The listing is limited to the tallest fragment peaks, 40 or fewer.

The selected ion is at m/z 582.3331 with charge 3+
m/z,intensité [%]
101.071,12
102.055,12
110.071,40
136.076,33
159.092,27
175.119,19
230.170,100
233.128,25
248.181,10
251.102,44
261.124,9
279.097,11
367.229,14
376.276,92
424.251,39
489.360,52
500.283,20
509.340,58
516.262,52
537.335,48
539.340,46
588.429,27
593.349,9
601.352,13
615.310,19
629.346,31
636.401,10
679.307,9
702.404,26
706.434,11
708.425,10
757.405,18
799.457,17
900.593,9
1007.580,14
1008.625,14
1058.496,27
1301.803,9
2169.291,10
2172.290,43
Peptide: [+229.1629]-DGNIQEGDVVLK[+229.1629] (99%)
Modified residues: a TMT 6/10/11-plex tag on the N-terminus and a TMT 6/10/11-plex tag on K12
Molecular formula: C70[13C]8H131N17[15N]2O25
Mass error: +0.1 ppm
Measured neutral mass: 1743.977 Da
Matched peaks: 376.276 (y1), 489.360 (y2), 588.429 (y3), 516.262 (b3), 629.346 (b4), 757.405 (b5), 1058.496 (b8), 601.352 (a4), 101.071 (immonium Q), 102.055 (immonium E), 230.170 (intact tag)

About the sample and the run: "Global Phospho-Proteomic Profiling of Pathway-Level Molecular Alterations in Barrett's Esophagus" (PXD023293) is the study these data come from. The biological source of the sample is Homo sapiens. The protease used was trypsin. The peptides were measured on Q Exactive HF-X. These are deconvoluted peaks, so an ion of higher charge, the precursor included, can appear at its 1+ m/z.